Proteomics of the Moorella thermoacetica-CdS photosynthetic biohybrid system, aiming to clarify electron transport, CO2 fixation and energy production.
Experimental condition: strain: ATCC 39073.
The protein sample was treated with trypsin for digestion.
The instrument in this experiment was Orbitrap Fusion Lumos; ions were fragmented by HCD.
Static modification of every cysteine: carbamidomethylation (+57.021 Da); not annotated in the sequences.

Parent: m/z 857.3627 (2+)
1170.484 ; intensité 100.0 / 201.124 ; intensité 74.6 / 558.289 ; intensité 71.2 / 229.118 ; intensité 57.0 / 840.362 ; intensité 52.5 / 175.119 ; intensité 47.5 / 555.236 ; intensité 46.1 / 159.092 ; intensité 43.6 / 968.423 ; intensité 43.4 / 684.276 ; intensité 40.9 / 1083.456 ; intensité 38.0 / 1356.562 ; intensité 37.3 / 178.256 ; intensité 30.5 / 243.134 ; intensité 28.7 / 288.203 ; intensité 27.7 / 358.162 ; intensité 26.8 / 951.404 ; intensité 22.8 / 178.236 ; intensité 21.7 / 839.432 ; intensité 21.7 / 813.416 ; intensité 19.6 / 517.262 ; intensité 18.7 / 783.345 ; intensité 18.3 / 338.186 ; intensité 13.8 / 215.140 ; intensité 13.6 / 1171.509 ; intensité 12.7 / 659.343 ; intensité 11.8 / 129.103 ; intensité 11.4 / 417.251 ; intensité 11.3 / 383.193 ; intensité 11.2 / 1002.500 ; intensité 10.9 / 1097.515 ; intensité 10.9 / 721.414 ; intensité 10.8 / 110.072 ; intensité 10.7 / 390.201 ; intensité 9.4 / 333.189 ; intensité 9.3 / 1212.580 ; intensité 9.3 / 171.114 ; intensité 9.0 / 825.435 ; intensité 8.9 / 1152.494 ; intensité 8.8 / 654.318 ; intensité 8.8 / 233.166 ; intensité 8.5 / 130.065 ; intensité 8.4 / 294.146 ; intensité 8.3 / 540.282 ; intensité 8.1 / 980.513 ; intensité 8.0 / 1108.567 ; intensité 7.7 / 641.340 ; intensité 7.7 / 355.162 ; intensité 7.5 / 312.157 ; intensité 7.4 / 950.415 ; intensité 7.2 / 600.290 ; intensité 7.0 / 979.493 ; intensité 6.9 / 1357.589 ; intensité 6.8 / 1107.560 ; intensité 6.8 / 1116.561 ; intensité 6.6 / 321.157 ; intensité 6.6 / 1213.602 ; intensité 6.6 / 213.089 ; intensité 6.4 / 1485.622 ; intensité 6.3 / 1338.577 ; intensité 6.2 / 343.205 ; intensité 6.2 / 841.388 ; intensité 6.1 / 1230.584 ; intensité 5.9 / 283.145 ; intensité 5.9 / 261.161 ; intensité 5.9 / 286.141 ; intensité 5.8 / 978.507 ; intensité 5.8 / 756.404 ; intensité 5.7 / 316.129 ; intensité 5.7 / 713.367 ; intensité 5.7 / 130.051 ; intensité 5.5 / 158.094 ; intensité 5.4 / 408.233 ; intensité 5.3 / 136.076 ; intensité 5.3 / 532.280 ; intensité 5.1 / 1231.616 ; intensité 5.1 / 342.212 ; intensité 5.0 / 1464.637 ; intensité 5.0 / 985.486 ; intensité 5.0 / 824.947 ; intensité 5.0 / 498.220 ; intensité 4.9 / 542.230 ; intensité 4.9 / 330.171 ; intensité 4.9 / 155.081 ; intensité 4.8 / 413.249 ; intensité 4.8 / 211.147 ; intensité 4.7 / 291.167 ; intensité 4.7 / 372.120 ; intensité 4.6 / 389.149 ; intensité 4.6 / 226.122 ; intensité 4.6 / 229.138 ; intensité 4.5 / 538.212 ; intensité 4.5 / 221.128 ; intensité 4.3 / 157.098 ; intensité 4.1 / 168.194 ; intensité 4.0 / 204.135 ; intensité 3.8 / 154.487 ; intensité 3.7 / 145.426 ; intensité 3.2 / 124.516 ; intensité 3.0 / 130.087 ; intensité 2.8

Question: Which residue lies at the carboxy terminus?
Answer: R, that is, arginine.

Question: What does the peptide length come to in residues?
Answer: It contains 14 residues.

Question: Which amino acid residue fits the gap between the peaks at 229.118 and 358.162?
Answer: A gap of 129.044 fits glutamate (E), residue mass 129.043.

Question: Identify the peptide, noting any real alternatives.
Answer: DLEWSDQGVEGCYR
Confidence: 0.99

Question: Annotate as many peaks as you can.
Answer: 129.103 = internal GV-CO, 136.076 = imm(Y), 157.098 = internal GV, 158.094 = y1-NH3, 159.092 = imm(W), 175.119 = y1, 201.124 = a2, 215.140 = internal LE-CO, 229.118 = b2, 243.134 = internal LE, 286.141 = internal GVE, 316.129 = internal EW, 321.157 = y2-NH3, 330.171 = a3, 338.186 = y2, 358.162 = b3, 498.220 = y3, 538.212 = y4-NH3, 542.230 = y9^2, 555.236 = y4, 684.276 = y5, 783.345 = y6, 840.362 = y7, 950.415 = y8-H2O, 951.404 = y8-NH3, 968.423 = y8, 1083.456 = y9, 1170.484 = y10, 1356.562 = y11, 1485.622 = y12

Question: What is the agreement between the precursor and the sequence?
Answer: Calculated m/z 857.3623 implies an error of +0.5 ppm.

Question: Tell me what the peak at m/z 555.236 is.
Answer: The peak at m/z 555.236 is y4: the last 4 residues (GCYR), charge 1+.

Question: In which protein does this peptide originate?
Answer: Leucine--tRNA ligase (leuS, Q2RKZ1), residues 618 to 631; it is shared, with other genes numbering 1.